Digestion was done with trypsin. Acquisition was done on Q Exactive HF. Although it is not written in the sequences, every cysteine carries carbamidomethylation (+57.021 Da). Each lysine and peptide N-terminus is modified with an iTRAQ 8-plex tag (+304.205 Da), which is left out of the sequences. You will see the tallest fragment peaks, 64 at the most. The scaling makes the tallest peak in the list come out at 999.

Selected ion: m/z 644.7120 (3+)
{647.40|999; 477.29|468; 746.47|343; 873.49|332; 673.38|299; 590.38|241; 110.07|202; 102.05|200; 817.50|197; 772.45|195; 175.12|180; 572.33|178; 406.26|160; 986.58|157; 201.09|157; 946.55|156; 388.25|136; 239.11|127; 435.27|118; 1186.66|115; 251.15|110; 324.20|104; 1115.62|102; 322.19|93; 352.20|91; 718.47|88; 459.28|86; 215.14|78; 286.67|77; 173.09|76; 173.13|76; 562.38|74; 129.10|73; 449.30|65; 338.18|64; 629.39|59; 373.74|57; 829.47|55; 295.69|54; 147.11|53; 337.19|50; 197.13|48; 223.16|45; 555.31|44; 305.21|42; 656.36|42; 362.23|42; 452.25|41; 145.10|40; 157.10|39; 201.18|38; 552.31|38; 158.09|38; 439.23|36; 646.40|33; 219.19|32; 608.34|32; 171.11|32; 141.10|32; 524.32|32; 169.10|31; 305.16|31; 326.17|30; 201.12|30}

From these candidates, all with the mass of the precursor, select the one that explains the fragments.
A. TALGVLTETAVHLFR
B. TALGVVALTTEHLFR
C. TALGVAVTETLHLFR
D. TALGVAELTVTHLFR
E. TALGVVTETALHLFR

D

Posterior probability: 0.99
Fragment matches: 647.40 [b4] | 477.29 [b2] | 746.47 [b5] | 873.49 [y7] | 673.38 [y5] | 590.38 [b3] | 110.07 [imm(H)] | 102.05 [imm(E)] | 817.50 [b6] | 772.45 [y6] | 175.12 [y1] | 572.33 [y4] | 406.26 [b1] | 986.58 [y8] | 201.09 [int AE] | 946.55 [b7] | 239.11 [int TH] | 435.27 [y3] | 1186.66 [y10] | 251.15 [int HL] | 1115.62 [y9] | 322.19 [y2] | 352.20 [int THL] | 718.47 [a5] | 459.28 [b2-H2O] | 215.14 [int LT] | 286.67 [y4++] | 173.09 [int AE-CO] | 173.13 [int TV-CO] | 562.38 [a3] | 129.10 [int GV-CO] | 449.30 [a2] | 338.18 [int VTH] | 629.39 [b4-H2O] | 337.19 [y5++] | 197.13 [int LT-H2O] | 223.16 [int HL-CO] | 555.31 [y4-NH3] | 656.36 [y5-NH3] | 157.10 [int GV] | 158.09 [y1-NH3] | 439.23 [int TVTH] | 171.11 [int LG] | 305.16 [y2-NH3] | 201.12 [int TV]